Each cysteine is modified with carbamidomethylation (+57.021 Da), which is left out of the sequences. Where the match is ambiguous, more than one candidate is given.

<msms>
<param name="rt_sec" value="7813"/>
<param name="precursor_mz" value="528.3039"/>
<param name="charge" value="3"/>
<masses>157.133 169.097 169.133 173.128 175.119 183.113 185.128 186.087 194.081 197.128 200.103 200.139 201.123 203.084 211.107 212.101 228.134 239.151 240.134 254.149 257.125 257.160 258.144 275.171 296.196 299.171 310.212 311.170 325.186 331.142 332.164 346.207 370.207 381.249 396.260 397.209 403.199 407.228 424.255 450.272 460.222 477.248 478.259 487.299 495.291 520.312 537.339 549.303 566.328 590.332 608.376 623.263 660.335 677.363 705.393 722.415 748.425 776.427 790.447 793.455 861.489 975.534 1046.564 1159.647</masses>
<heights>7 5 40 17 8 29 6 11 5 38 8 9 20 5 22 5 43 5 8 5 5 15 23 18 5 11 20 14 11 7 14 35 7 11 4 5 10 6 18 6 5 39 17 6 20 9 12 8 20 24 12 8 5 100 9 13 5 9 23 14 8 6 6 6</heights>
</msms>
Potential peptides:
- LNPVLANALSLMAQK - 99%
Elemental formula: C70H123N19O20S | Calculated monoisotopic mass: 1581.8912 Da | Mass error: -0.9 ppm | Matched intensity: 90% | Source protein: ATP synthase subunit delta (atpH, Q5LNN8)
Peak assignments:
275.171 → y2
346.207 → y3
477.248 → y4
590.332 → y5
677.363 → y6
790.447 → y7
861.489 → y8
975.534 → y9
1046.564 → y10
1159.647 → y11
228.134 → b2
325.186 → b3
424.255 → b4
537.339 → b5
608.376 → b6
722.415 → b7
793.455 → b8
257.160 → y2-H2O
258.144 → y2-NH3
460.222 → y4-NH3
660.335 → y6-NH3
211.107 → b2-NH3
407.228 → b4-NH3
520.312 → b5-NH3
705.393 → b7-NH3
776.427 → b8-NH3
200.139 → a2
396.260 → a4
157.133 → LA-CO internal
169.133 → PV-CO internal
173.128 → LS-CO internal
183.113 → LS-H2O internal
185.128 → LA internal
186.087 → AN internal
197.128 → PV internal
200.103 → AQ internal
201.123 → LS internal
203.084 → MA internal
212.101 → NP internal
257.125 → ANA internal
299.171 → LAN internal
310.212 → PVL internal
311.170 → NPV internal
331.142 → MAQ internal
332.164 → SLM internal
370.207 → LANA internal
381.249 → PVLA internal
403.199 → SLMA internal
495.291 → PVLAN internal
566.328 → PVLANA internal

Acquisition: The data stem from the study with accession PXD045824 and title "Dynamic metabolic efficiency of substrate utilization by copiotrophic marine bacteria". Organisms in this study: Alteromonas macleodii and Ruegeria pomeroyi DSS-3. Experimental condition: strain: DSS-3; material: cells; medium: acetate. The enzyme used for digestion was trypsin. The peptides were measured on Orbitrap Fusion.